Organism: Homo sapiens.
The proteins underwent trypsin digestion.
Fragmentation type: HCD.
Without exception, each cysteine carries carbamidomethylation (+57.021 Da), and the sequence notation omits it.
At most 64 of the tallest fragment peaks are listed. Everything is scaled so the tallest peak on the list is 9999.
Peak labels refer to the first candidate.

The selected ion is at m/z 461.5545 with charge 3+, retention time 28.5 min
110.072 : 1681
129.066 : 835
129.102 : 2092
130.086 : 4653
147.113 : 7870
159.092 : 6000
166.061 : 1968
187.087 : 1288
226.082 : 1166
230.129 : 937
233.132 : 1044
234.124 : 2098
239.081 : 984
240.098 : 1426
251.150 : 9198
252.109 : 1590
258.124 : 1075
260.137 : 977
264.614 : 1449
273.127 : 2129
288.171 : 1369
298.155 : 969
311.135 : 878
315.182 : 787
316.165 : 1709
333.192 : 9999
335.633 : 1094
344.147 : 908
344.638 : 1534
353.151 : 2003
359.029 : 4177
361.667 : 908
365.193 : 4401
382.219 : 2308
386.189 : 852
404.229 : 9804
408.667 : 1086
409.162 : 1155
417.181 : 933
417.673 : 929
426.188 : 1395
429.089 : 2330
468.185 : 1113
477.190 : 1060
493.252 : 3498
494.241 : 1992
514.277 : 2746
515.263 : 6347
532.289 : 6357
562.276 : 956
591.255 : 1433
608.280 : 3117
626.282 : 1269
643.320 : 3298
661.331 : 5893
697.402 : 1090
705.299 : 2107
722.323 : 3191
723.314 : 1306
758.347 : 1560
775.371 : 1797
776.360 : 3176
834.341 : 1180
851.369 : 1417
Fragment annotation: y1 (147.113), y2 (333.192), y3 (404.229), y4 (532.289), y5 (661.331), y6 (775.371), b2 (251.150), b3 (365.193), b4 (494.241), b5 (608.280), b6 (722.323), b6 2+ (361.667), b7 (851.369), b7 2+ (426.188), y1-H2O (129.102), y1-NH3 (130.086), y2-H2O (315.182), y2-NH3 (316.165), y4-H2O (514.277), y4-NH3 (515.263), y5-H2O (643.320), y6-NH3 (758.347), y10-H2O 2+ (626.282), b5-NH3 (591.255), b6-NH3 (705.299), b6-NH3 2+ (353.151), b7-NH3 (834.341), b7-H2O 2+ (417.181), b7-NH3 2+ (417.673), int. AW-CO (230.129), int. HN (252.109), int. AW (258.124), Imm-H (110.072), Imm-W (159.092)
Proposed peptide: IHNQ[Deamidated]NNEQAWK [50%]; or IHNQN[Deamidated]NEQAWK [35%]; or IHN[Deamidated]QNNEQAWK [10%]
Protein: Holocytochrome c-type synthase (HCCS, P53701)
Position in protein: 153-163
Species: Homo sapiens
Precursor neutral mass: 1381.642 Da